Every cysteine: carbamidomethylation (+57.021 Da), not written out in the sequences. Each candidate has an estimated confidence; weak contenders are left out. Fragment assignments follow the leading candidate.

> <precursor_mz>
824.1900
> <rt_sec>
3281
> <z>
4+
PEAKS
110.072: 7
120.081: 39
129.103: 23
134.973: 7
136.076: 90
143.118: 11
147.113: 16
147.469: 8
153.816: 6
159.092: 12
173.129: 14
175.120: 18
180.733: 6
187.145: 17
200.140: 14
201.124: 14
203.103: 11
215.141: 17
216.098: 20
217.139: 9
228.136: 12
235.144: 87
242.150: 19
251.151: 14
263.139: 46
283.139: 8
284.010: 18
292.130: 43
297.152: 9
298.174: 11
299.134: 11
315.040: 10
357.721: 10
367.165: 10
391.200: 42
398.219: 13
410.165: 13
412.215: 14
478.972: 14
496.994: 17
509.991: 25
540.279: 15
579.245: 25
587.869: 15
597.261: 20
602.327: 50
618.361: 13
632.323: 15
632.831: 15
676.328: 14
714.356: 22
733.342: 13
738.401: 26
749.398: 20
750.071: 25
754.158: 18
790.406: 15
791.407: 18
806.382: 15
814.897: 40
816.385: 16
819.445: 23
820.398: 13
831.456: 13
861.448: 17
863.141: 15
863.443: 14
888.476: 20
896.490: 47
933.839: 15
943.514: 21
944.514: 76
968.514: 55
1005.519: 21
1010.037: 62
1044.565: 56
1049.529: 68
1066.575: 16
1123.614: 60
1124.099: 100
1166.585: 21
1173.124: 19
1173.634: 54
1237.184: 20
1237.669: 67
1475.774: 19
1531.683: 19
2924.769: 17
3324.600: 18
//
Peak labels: 175.120 y1 +R; 618.361 y5; 790.406 y7 +GD; 861.448 y8 +A; 540.279 y10 2+ +AF; 1166.585 y11 +S; 1475.774 y14 +PVI; 738.401 y14 2+; 944.514 y18 2+; 1010.037 y19 2+ +M; 1066.575 y20 2+ +L; 1123.614 y21 2+ +N; 749.398 y21 3+; 1173.124 y22 2+ +V; 1237.184 y23 2+ +Q; 896.490 y25 3+ +TI; 263.139 b2 +VY; 391.200 b3 +Q; 235.144 a2; 819.445 parent-H2O 4+; 120.081 immonium F; 136.076 immonium Y; 791.407 y7 iso1; 1173.634 y22 2+ iso1
Candidate sequences:
#1 VYQSQTIQVNLMLNGKPVISAFAGDKDVTR selected as M+1 [favoured, 65%]
#2 VYQSQTIQVN[Deamidated]LMLNGKPVISAFAGDKDVTR [outside chance, 25%]
Protein match: Cerebellin-4 (CBLN4, Q9NTU7)

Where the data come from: Organism of origin: Homo sapiens. Digestion: trypsin. The method of fragmentation was HCD.